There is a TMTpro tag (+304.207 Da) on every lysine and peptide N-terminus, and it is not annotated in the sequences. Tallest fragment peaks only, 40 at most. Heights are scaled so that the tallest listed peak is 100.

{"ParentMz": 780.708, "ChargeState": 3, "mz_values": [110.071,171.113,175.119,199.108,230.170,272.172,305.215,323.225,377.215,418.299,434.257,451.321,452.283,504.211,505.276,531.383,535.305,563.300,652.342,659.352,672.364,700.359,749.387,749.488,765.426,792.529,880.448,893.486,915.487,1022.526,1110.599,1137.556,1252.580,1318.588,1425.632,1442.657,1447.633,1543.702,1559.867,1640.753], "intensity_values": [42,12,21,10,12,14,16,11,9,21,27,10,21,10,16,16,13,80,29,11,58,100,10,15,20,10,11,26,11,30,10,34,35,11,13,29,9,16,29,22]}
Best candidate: EEHPTW(kyn)DDEQLFQTTR
Assignment confidence: probable, 90%
Alternatives: -
PTMs: oxidation to kynurenine on W6
Monoisotopic mass: 2339.0991 Da
Species: Mus musculus
Residues whose order the peaks leave open: none
Peaks accounted for: {"175.119": "y1", "377.215": "y3", "505.276": "y4", "652.342": "y5", "765.426": "y6", "893.486": "y7", "1022.526": "y8", "1137.556": "y9", "1252.580": "y10", "1442.657": "y11", "1543.702": "y12", "1640.753": "y13", "434.257": "b1", "563.300": "b2", "700.359": "b3", "1318.588": "b8", "1447.633": "b9", "1425.632": "y11-17", "880.448": "b5-18", "535.305": "a2", "672.364": "a3", "171.113": "PT-28 internal", "199.108": "PT internal", "504.211": "PTW(kyn)D internal", "110.071": "imm. H", "305.215": "tag ion"}

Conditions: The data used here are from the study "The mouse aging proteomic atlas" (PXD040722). Species of origin: Mus musculus. Recorded for this sample: strain: C57BL/6J; genotype: wild type; mixed in run: ages 6, 15, 24 and 30 months. enzyme=trypsin. The peptides were measured on Orbitrap Fusion Lumos.